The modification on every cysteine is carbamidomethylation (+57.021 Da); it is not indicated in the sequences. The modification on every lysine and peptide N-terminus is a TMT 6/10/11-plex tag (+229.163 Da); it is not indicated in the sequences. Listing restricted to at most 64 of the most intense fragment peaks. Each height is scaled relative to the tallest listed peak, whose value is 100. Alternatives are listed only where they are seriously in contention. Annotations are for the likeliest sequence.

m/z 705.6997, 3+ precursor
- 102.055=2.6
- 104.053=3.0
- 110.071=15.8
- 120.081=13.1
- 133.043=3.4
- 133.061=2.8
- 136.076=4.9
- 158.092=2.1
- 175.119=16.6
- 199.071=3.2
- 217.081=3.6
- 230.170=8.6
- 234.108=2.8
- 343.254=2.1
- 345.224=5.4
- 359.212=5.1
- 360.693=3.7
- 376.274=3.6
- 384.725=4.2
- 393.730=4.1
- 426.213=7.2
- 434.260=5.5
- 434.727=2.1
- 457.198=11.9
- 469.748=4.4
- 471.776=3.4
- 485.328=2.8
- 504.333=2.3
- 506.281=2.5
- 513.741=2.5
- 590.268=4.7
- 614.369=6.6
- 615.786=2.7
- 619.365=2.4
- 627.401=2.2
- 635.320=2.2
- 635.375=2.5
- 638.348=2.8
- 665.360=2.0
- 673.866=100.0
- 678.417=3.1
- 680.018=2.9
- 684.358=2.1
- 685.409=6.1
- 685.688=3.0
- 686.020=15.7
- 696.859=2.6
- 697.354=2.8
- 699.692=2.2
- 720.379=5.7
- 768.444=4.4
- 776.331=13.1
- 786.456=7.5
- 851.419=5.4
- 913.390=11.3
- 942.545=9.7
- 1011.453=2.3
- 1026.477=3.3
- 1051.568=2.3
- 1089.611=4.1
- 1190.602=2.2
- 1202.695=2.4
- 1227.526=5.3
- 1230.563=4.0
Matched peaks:
ion	m/z
imm E	102.055
imm H	110.071
imm F	120.081
imm Y	136.076
y(1)-NH3	158.092
y(1)	175.119
intact tag	230.170
y(7)++	457.198
b(3)	485.328
y(8)++	513.741
y(4)	590.268
b(4)	614.369
y(10)++	615.786
b(5)	685.409
prec-H2O+++	699.692
b(6)-H2O	768.444
y(6)	776.331
b(6)	786.456
y(7)	913.390
b(8)	942.545
y(8)	1026.477
b(9)	1089.611
b(10)	1202.695
y(10)	1230.563
Leading candidate: AALEATVGFLHGEHYDR (prob. 0.99)
Modifications: only the fixed ones
Molecular formula: C92[13C]4H144N25[15N]O28
Calculated mass: 2114.0748 Da
Matched intensity: 40%
Source protein: DUF47 family protein (DQK91_16095, A0A6P1ZH52)
Residues: 141-157
Organism: Oceanidesulfovibrio marinus
Neutral mass: 2114.077 Da
Residues the ladder does not order: A1-L3, G12-E13, H14-D16

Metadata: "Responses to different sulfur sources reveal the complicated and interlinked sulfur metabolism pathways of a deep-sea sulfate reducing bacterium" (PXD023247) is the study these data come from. organism=Oceanidesulfovibrio marinus. Conditions of this sample: run type: fraction series; strain: CS1; material: cells. Proteolysis: trypsin. Note that the data were acquired on Q Exactive Plus with HCD fragmentation.